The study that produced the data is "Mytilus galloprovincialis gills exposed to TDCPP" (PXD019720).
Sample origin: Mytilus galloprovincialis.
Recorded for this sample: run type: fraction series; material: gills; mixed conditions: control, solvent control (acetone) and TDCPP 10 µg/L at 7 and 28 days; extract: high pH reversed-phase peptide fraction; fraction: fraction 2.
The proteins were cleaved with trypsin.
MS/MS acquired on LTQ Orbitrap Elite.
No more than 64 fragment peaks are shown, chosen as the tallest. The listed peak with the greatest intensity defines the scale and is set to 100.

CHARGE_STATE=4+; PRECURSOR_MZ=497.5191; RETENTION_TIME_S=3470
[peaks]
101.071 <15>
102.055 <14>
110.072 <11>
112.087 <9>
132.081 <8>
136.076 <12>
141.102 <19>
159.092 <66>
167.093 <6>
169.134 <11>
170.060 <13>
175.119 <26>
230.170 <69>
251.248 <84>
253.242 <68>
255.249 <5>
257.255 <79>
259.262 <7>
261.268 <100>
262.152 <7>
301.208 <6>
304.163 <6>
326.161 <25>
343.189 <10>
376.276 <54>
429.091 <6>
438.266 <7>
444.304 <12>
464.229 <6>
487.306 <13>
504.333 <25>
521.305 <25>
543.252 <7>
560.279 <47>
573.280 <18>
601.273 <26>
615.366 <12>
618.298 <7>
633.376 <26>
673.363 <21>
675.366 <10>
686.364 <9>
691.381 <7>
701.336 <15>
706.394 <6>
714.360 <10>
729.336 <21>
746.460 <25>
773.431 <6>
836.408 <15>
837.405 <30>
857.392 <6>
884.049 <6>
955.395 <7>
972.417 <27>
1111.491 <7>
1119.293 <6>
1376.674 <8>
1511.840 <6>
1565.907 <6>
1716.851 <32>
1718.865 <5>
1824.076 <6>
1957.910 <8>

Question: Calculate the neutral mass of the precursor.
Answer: 1986.047 Da, where the mass equals 4 times (m/z − 1.00728).

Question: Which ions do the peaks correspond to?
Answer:
y1 376.276
y2 504.333
y3 633.376
y4 746.460
b5 714.360
b8++ 543.252
y2-NH3 487.306
y3-H2O 615.366
a5 686.364
imm. Q 101.071
imm. E 102.055
imm. R-NH3 112.087
imm. W 159.092
intact tag 230.170

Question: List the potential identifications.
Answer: {"IWREEQQDRLEQK[+229.1629]": "confident, 99%"}

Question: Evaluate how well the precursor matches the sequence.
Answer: Against the calculated m/z of 497.5194, the error is -0.6 ppm.

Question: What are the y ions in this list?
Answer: y1, y2, y3 and y4.

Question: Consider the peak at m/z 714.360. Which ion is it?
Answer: The ion at m/z 714.360 is b5, corresponding to the first 5 residues (IWREE), charge 1+.

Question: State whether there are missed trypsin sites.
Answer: Cleavage did not occur after R3 and R9; the total is 2.